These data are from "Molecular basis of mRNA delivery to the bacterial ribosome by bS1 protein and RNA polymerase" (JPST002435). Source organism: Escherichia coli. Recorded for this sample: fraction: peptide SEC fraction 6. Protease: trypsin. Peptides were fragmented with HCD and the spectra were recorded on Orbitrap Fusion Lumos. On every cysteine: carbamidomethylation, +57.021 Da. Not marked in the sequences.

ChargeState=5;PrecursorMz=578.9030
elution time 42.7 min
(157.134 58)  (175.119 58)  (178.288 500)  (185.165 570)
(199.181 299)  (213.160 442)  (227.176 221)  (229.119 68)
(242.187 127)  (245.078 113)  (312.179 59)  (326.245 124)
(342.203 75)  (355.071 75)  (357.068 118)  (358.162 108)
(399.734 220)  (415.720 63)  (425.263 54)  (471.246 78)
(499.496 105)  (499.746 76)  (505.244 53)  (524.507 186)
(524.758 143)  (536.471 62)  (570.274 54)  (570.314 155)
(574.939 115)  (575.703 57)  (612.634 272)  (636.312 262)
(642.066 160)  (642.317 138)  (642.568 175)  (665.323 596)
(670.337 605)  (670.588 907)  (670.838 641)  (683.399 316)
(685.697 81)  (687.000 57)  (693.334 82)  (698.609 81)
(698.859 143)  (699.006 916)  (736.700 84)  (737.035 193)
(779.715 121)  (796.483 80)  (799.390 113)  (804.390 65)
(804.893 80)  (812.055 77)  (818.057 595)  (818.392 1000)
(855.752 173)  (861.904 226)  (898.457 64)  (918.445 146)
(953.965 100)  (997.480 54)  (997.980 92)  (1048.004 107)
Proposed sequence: VLLLDEITSALDESNKHNVNEMIHR
Confidence: 0.99
Chemical formula: C123H204N36O42S | Calculated monoisotopic mass: 2889.4655 Da | Precursor error: +4.5 ppm | Matched intensity: 61% | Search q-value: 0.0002 | Protein: Probable iron export ATP-binding protein FetA (fetA, P77279) | Order taken from the database: V1-L2, E13-N18, E21-M22
Ions assigned: {"y1 +R": 175.119, "y2 +H": 312.179, "y3 +I": 425.263, "y5 3+ +EM": 229.119, "y6 +N": 799.390, "y7 +V": 898.457, "y13 2+": 804.390, "y14 2+ +D": 861.904, "y14 3+": 574.939, "y15 2+ +L": 918.445, "y15 3+": 612.634, "y16 2+ +A": 953.965, "y16 3+": 636.312, "y17 2+ +S": 997.480, "y17 3+": 665.323, "y18 2+ +T": 1048.004, "y18 3+": 699.006, "y19 3+ +I": 736.700, "y20 3+ +E": 779.715, "y21 3+ +D": 818.057, "y22 3+ +L": 855.752, "y23 5+ +L": 536.471, "b2 +VL": 213.160, "b3 +L": 326.245, "b6 +LDE": 683.399, "b7 +I": 796.483, "a2": 185.165, "internal-LL-CO": 199.181, "internal-LL": 227.176, "internal-DE": 245.078, "internal-LLD": 342.203, "internal-LDE": 358.162, "internal-LLDE": 471.246, "y19 3+ 13C": 737.035, "y13 2+ 13C": 804.893, "y21 3+ 13C": 818.392, "y17 2+ 13C": 997.980}